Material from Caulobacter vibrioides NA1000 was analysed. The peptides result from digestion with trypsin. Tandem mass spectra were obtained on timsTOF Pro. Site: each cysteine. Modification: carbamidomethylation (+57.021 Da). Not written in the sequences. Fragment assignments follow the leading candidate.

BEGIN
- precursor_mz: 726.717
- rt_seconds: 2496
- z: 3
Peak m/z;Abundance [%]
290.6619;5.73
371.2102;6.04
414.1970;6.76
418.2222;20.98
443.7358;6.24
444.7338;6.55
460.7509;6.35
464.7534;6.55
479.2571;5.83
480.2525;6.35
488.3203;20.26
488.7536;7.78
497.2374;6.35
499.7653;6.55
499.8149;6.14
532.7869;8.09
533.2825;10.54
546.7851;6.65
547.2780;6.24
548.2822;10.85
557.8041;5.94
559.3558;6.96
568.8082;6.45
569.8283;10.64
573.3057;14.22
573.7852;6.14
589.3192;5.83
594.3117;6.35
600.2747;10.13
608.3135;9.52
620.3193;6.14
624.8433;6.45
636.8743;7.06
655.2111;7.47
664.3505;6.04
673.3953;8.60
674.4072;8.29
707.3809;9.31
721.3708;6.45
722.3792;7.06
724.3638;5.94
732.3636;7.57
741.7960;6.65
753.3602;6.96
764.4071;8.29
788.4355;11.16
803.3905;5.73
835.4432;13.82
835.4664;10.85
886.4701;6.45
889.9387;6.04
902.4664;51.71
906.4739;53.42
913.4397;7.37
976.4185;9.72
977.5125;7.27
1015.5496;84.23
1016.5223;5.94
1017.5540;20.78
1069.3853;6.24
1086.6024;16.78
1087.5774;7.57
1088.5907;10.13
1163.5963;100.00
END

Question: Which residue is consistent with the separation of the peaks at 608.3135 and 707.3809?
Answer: Observed difference: 99.0674. Matching residue: valine (V). Residue mass: 99.0684.

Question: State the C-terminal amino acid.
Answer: Arginine, written R.

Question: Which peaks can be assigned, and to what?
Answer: 1163.60: b12, 1015.55: y9, 906.47: b10, 902.47: y8, 418.22: b9 2+, 488.32: y4, 1086.60: y10, 573.31: b12-H2O 2+, 835.44: b9, 788.44: y7, 608.31: b6, 707.38: b7, 673.40: y6, 764.41: b8, 559.36: y5, 414.20: int(ALND), 546.79: b11 2+, 444.73: b10-H2O 2+, 499.77: y9-NH3 2+, 480.25: b5, 573.79: b12-NH3 2+, 371.21: int(WAL)

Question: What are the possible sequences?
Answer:
* AHTLGQVGAAWALNDNATVLR - high

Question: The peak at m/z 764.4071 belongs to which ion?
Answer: The peak at m/z 764.4071 comes from b8, that is, the first 8 residues (AHTLGQVG), charge 1+.

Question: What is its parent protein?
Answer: Vitamin B12 receptor (CCNA_01826, A0A0H3C7I0), residues 404 to 424.

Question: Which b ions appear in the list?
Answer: b5, b6, b7, b8, b9, b10, b11 and b12.